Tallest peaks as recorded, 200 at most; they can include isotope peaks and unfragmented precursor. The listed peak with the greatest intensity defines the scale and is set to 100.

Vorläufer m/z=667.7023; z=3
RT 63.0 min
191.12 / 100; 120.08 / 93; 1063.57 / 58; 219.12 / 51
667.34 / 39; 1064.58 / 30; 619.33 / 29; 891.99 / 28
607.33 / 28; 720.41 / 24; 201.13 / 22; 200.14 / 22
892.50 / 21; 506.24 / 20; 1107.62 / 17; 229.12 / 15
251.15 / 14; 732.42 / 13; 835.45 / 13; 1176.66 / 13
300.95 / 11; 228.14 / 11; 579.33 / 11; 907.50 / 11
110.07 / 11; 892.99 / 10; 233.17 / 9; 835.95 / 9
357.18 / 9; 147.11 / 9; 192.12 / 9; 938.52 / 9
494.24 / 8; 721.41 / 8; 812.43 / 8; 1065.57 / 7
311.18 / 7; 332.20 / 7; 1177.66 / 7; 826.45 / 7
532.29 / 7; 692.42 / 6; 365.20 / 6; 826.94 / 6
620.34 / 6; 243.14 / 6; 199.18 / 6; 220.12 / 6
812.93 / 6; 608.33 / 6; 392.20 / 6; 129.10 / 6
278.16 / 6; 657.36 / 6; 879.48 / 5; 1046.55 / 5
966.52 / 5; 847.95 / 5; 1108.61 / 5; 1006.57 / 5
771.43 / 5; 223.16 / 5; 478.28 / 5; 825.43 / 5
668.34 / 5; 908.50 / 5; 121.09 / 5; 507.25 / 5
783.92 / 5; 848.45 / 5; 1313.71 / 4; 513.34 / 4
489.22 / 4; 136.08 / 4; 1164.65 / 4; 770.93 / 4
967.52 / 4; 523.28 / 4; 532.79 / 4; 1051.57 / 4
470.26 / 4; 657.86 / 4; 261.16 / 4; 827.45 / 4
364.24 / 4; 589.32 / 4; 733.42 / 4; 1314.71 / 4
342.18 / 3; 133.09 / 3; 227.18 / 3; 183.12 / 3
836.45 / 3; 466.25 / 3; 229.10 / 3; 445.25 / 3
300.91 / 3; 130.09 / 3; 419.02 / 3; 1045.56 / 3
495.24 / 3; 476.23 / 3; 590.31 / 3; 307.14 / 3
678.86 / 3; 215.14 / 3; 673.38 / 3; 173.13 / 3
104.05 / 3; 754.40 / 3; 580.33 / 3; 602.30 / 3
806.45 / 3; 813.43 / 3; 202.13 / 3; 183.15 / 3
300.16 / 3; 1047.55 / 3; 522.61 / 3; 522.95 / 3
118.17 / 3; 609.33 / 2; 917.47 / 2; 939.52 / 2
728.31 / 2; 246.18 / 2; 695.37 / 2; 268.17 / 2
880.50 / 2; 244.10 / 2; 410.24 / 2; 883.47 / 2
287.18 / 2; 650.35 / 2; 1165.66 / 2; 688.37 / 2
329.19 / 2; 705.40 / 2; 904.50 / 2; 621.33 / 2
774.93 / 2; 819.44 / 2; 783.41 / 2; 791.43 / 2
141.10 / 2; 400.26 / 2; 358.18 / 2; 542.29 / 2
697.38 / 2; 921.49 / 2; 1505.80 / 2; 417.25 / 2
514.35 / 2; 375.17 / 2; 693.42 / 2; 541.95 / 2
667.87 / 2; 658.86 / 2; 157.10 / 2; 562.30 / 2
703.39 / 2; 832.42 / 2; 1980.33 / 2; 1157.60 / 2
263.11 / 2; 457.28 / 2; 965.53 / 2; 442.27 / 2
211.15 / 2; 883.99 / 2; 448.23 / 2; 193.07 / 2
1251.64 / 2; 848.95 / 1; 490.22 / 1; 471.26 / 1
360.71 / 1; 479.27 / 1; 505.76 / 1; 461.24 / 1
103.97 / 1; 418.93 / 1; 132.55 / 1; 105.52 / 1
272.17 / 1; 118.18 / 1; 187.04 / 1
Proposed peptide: AFLENLHLPSFIINNMK
Posterior probability: 99%
Mods: none; Bonds covered: 15 of 16; Taxon: Carnobacterium divergens; Precursor neutral mass: 2000.085 Da
Explained peaks: 147.11 (y1), 278.16 (y2), 392.20 (y3), 506.24 (y4), 619.33 (y5), 732.42 (y6), 879.48 (y7), 966.52 (y8), 1063.57 (y9), 532.29 (y9 2+), 1176.66 (y10), 1313.71 (y11), 657.36 (y11 2+), 770.93 (y13 2+), 835.45 (y14 2+), 891.99 (y15 2+), 965.53 (y16 2+), 219.12 (b2), 332.20 (b3), 688.37 (b6), 825.43 (b7), 938.52 (b8), 129.10 (y1-H2O), 130.09 (y1-NH3), 375.17 (y3-NH3), 489.22 (y4-NH3), 602.30 (y5-NH3), 1045.56 (y9-H2O), 1046.55 (y9-NH3), 523.28 (y9-H2O 2+), 705.40 (y12-NH3 2+), 826.45 (y14-H2O 2+), 883.47 (y15-NH3 2+), 921.49 (b8-NH3), 191.12 (a2), 183.15 (internal-LP-CO), 199.18 (internal-II-CO), 200.14 (internal-NL-CO), 211.15 (internal-LP), 215.14 (internal-LE-CO), 223.16 (internal-LH-CO), 227.18 (internal-II), 228.14 (internal-NL), 229.10 (internal-NN), 233.17 (internal-FL-CO), 243.14 (internal-LE), 244.10 (internal-EN), 251.15 (internal-LH), 261.16 (internal-FL), 342.18 (internal-INN), 357.18 (internal-LEN), 364.24 (internal-LHL), 365.20 (internal-NLH), 445.25 (internal-LPSF), 470.26 (internal-LENL), 478.28 (internal-NLHL), 494.24 (internal-ENLH), 104.05 (imm M), 110.07 (imm H), 120.08 (imm F), 121.09 (imm F iso1), 192.12 (a2 iso1), 220.12 (b2 iso1), 490.22 (y4-NH3 iso1), 495.24 (internal-ENLH iso1), 507.25 (y4 iso1), 532.79 (y9 2+ iso1), 657.86 (y11 2+ iso1), 733.42 (y6 iso1), 771.43 (y13 2+ iso1), 826.94 (y14-H2O 2+ iso1), 827.45 (y14-H2O 2+ iso2), 835.95 (y14 2+ iso1), 836.45 (y14 2+ iso2), 892.50 (y15 2+ iso1), 892.99 (y15 2+ iso2), 939.52 (b8 iso1), 967.52 (y8 iso1), 1047.55 (y9-NH3 iso1), 1064.58 (y9 iso1), 1065.57 (y9 iso2), 1177.66 (y10 iso1), 1314.71 (y11 iso1)

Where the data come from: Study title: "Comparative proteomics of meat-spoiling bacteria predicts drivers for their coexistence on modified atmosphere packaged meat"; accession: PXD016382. Proteolytic enzyme: trypsin. For these measurements the instrument was Q Exactive HF-X and fragmentation was done by HCD.